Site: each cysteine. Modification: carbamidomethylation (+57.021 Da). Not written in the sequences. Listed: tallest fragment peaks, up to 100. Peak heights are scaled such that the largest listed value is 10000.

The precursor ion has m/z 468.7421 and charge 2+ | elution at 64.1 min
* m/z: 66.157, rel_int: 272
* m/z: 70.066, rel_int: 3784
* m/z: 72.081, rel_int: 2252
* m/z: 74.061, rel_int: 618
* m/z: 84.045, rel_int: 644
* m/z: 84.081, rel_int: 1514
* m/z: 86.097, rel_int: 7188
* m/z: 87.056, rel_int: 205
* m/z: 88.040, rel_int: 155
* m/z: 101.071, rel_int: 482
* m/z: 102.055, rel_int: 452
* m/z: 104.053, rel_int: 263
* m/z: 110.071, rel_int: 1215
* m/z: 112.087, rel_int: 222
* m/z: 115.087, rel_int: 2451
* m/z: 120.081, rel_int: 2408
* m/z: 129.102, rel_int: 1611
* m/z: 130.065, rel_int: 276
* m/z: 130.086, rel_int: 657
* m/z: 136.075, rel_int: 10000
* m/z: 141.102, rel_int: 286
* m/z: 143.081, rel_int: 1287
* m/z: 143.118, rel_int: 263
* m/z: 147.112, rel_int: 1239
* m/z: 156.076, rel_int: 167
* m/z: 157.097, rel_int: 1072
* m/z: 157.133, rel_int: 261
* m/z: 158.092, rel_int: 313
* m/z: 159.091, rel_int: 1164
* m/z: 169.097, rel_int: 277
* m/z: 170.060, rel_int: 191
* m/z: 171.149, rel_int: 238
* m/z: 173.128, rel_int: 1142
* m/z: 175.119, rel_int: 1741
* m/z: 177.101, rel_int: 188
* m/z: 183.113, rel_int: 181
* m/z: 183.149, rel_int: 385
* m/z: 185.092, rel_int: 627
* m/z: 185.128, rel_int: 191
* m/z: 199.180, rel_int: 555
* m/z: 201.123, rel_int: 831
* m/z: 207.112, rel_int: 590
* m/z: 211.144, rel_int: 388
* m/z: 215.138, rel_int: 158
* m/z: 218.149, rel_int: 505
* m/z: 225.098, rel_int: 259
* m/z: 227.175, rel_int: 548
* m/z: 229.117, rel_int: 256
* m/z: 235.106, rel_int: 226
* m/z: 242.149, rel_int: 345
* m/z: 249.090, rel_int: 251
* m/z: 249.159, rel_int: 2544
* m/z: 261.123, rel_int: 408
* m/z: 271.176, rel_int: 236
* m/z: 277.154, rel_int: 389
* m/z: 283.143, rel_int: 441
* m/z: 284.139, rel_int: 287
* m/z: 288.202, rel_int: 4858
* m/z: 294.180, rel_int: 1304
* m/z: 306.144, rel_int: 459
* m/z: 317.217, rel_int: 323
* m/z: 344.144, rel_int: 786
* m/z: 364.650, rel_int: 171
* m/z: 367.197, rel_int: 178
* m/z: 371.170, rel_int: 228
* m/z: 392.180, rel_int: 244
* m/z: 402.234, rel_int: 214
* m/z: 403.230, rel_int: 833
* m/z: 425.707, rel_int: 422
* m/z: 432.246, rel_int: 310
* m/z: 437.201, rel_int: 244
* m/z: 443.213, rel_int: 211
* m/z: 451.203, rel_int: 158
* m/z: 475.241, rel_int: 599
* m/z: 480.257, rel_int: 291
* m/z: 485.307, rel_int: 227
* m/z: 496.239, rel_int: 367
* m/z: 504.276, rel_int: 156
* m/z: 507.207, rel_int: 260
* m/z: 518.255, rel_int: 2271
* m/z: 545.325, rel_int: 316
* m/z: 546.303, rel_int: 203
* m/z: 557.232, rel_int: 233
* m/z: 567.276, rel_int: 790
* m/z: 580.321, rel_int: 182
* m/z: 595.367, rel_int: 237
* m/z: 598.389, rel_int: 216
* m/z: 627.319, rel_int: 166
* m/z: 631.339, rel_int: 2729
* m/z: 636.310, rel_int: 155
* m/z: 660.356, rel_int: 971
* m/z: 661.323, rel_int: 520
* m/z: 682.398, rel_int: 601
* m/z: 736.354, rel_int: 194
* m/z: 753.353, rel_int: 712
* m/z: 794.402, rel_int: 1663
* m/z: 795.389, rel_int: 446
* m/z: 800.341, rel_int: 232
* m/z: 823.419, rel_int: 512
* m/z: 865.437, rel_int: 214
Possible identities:
1) AAYLDDLR | 99%
Modifications: none
Molecular formula: C41H65N11O14
Calculated monoisotopic mass: 935.4712 Da
Precursor mass error: -1.7 ppm
Backbone bonds with an ion: 7 of 7
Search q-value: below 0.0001
Source protein: Geranylgeranyl transferase type-2 subunit alpha (Rabggta, Q9JHK4)
Location: 419-426
Neutral mass: 935.470 Da
Order not fixed by the main ion series: none
Assignments:
| m/z | ion |
|---|---|
| 136.08 | Y immonium |
| 86.10 | L/I immonium |
| 288.20 | y2 |
| 631.34 | y5 |
| 115.09 | a2 |
| 518.26 | y4 |
| 175.12 | y1 |
| 794.40 | y6 |
| 143.08 | b2 |
| 403.23 | y3 |
| 201.12 | int. LD-CO |
| 344.14 | int. LDD |
| 207.11 | int. AY-CO |
| 306.14 | b3 |
| 158.09 | y1-NH3 |
| 507.21 | int. YLDD |
| 229.12 | int. LD |
| 271.18 | y2-NH3 |
| 235.11 | int. AY |
| 112.09 | R-NH3 immonium |
| 865.44 | y7 |
| 88.04 | D immonium |
Probably mixed in: LYDIDVAK, 2+, precursor 468.75. Ions: y1 147.11, y2 218.15, b2 277.15, y3 317.22, b3 392.18, y4 432.25, y5 545.33, y6 660.36, y7 823.42

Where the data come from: Species of origin: Mus musculus. The sample: material: whole brain; genotype: wild type (Grb2 fl/fl control). The proteins underwent trypsin digestion. The spectra come from Q Exactive Plus, and fragmentation was by HCD.